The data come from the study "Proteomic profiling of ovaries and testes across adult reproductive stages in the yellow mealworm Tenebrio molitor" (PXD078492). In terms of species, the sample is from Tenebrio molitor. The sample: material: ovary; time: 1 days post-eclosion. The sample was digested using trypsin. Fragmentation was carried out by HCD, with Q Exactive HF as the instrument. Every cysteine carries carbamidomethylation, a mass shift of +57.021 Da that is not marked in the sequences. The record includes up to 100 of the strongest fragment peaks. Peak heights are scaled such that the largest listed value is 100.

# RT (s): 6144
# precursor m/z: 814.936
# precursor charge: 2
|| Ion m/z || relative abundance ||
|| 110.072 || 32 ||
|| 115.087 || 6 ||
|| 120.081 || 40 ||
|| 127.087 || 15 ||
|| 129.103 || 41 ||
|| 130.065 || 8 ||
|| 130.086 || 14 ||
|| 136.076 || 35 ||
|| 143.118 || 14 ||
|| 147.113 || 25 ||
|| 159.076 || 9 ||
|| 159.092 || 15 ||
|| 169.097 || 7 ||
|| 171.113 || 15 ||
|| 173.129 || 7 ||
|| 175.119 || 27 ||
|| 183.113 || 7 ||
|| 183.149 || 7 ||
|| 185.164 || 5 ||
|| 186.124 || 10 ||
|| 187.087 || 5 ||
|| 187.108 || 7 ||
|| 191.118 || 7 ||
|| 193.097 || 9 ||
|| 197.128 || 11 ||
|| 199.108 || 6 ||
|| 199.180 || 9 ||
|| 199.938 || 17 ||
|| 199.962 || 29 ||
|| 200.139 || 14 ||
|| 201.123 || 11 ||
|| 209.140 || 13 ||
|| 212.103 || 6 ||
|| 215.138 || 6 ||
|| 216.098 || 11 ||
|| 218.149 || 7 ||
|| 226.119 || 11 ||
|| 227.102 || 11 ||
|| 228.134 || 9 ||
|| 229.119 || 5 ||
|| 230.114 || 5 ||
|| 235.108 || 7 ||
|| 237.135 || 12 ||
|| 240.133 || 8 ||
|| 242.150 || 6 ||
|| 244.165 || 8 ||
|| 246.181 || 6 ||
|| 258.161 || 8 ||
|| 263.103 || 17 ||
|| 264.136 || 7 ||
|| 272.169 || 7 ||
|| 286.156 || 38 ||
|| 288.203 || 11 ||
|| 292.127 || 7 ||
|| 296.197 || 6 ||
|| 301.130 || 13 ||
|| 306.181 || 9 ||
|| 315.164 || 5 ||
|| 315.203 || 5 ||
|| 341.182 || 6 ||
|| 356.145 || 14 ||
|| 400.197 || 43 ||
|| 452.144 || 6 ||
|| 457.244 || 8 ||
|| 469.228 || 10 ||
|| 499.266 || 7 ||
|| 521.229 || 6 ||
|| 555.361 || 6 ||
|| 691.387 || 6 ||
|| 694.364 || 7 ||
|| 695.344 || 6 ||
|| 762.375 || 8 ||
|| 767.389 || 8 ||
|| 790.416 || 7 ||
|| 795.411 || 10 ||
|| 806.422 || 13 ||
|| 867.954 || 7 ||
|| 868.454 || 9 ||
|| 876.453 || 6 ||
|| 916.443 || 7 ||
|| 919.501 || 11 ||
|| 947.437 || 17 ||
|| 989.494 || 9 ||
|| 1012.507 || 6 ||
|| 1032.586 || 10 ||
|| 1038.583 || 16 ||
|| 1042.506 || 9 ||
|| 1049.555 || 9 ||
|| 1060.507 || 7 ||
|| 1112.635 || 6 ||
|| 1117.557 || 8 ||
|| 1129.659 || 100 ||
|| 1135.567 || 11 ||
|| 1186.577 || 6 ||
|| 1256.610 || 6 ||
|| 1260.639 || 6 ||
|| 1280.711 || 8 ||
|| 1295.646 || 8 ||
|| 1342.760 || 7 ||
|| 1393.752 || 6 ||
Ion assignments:
143.118 → a2
171.113 → b2
175.119 → y1
521.229 → y5
762.375 → y7
806.422 → prec-NH3++
989.494 → y9
1117.557 → y10
Matches: {"GILDIQNLQISDSGR": "high"}
Calculated monoisotopic mass: 1627.8529 Da
Bond coverage: 6 of 14
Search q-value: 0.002
Protein's organism: Tenebrio molitor
Measured neutral mass: 1627.857 Da